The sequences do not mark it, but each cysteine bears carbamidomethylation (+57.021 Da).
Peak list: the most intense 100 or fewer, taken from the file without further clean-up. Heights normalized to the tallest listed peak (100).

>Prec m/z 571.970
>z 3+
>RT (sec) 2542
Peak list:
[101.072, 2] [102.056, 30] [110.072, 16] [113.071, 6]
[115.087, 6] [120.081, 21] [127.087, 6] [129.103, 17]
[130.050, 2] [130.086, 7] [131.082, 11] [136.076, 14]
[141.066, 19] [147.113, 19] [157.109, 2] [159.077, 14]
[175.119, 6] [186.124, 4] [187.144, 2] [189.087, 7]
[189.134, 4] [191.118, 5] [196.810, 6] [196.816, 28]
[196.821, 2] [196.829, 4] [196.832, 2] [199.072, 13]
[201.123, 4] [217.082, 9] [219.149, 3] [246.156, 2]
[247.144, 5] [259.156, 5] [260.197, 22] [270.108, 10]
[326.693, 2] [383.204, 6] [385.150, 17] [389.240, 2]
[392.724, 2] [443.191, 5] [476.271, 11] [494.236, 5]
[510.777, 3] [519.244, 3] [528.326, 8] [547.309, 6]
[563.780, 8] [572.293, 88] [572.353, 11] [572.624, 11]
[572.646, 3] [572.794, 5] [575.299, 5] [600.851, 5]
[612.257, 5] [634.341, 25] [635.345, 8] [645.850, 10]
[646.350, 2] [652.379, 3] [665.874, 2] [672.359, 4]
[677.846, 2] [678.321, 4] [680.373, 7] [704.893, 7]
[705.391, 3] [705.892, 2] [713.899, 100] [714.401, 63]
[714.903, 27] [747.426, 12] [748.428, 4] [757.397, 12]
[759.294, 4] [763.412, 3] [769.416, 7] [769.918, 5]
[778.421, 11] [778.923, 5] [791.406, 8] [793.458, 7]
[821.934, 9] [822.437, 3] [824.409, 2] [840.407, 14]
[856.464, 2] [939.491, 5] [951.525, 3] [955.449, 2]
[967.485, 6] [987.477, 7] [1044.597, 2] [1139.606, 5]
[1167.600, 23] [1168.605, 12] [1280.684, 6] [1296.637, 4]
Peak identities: 147.113 is y1, 260.197 is y2, 389.240 is y3, 476.271 is y4, 547.309 is y5, 634.341 is y6, 747.426 is y7, 1044.597 is y10, 600.851 is y11 2+, 713.899 is y13 2+, 778.421 is y14 2+, 821.934 is y15 2+, 159.077 is b2, 967.485 is b9, 1167.600 is b11, 129.103 is y1-H2O, 130.086 is y1-NH3, 704.893 is y13-H2O 2+, 769.416 is y14-H2O 2+, 141.066 is b2-H2O, 270.108 is b3-H2O, 575.299 is b11-H2O 2+, 131.082 is a2, 939.491 is a9, 1139.606 is a11, 189.087 is SE-CO internal, 199.072 is SE-H2O internal, 201.123 is SI internal, 217.082 is SE internal, 383.204 is PER internal, 680.373 is PERPSI internal, 102.056 is imm E, 635.345 is y6 iso1, 705.391 is y13-H2O 2+ iso1, 705.892 is y13-H2O 2+ iso2, 714.401 is y13 2+ iso1, 714.903 is y13 2+ iso2, 748.428 is y7 iso1, 769.918 is y14-H2O 2+ iso1, 778.923 is y14 2+ iso1, 822.437 is y15 2+ iso1, 1168.605 is b11 iso1
Proposed peptide: ASEPERPSILSASELK
Estimated confidence: 0.90
Molecular formula: C73H124N20O27
Monoisotopic mass: 1712.8945 Da
Intensity explained: 57%
Measured neutral mass: 1712.888 Da
Residues whose order the peaks leave open: P4-E5, P7-I9

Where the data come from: Sample organism: Homo sapiens. The sample: strain: HEK293; material: cells; fraction: 12. Fragmentation technique: HCD.